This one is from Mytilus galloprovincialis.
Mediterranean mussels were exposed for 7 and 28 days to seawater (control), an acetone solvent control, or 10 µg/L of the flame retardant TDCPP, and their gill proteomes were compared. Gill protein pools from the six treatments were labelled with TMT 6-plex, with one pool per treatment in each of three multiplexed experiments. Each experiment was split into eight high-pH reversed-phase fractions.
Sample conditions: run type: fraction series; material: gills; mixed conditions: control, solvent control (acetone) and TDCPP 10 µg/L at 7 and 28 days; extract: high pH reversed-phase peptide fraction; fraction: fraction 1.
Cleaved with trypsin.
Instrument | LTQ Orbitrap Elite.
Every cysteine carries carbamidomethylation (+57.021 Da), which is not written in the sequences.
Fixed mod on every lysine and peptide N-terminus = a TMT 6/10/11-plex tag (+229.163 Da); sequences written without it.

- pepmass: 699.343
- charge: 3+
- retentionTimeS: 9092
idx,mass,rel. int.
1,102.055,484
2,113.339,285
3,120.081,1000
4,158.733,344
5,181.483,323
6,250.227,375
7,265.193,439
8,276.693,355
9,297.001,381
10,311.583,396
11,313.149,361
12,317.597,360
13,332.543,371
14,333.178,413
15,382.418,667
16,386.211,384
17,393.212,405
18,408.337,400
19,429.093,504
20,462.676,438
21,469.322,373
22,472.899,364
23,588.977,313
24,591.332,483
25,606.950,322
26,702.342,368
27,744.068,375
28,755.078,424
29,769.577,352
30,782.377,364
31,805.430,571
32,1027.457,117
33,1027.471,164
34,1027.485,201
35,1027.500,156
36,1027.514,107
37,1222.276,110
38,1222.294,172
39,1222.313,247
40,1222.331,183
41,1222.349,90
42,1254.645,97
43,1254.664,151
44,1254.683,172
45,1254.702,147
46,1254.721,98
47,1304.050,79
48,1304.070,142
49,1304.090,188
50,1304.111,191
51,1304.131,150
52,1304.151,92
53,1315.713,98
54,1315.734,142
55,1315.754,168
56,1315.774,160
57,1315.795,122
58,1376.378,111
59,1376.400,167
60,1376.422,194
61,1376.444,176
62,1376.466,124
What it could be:
- DVFVDFENAQPTEAER: 0.60
Observed mass: 2095.007 Da
Labelled peaks: 120.081 imm(F), 805.430 b5+, 102.055 imm(E), 591.332 b3+, 702.342 y6+